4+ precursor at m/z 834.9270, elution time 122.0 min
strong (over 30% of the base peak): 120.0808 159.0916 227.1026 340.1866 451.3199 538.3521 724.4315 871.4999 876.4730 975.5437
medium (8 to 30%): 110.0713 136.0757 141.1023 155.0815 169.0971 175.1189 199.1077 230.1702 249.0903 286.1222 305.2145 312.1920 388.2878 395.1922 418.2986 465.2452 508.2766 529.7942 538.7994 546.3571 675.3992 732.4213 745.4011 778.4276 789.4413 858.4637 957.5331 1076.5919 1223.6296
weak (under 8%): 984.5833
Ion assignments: {"120.0808": "imm. F", "141.1023": "PA-28 internal", "159.0916": "imm. W", "169.0971": "PA internal", "199.1077": "PE-28 internal", "227.1026": "PE internal", "249.0903": "TM[Oxidation] internal", "305.2145": "whole tag", "340.1866": "PEI internal", "395.1922": "PAPE internal", "418.2986": "b1", "451.3199": "y1", "508.2766": "PAPEI internal", "538.3521": "y2", "546.3571": "b2", "675.3992": "b3", "724.4315": "y3", "732.4213": "b4", "789.4413": "b5", "858.4637": "b6-18", "871.4999": "y4", "876.4730": "b6", "957.5331": "b7-18", "975.5437": "b7", "984.5833": "y5", "1076.5919": "b8", "1223.6296": "b9"}
Candidate: [TMTpro]-LQEGGSVTM[Oxidation]TC[Carbamidomethyl]SSEGLPAPEIFWSK[TMTpro] isolated at M+1 - favoured / [TMTpro]-LQEGGSVTMTC[Carbamidomethyl]SSEGLPAP[Oxidation]EIFWSK[TMTpro] isolated at M+1 - outside chance / [TMTpro]-LQEGGSVTMTC[Carbamidomethyl]SSEGLP[Oxidation]APEIFWSK[TMTpro] isolated at M+1 - outside chance
Positional isomers that this scan does not fully resolve.
Source protein: Vascular cell adhesion protein 1 (VCAM1, P19320)
Protein's organism: Homo sapiens

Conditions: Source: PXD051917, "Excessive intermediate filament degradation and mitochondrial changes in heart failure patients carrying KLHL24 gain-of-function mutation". Organism(s): Homo sapiens. Digestion: trypsin. The measurements used Orbitrap Exploris 480 as the mass spectrometer and HCD for fragmentation.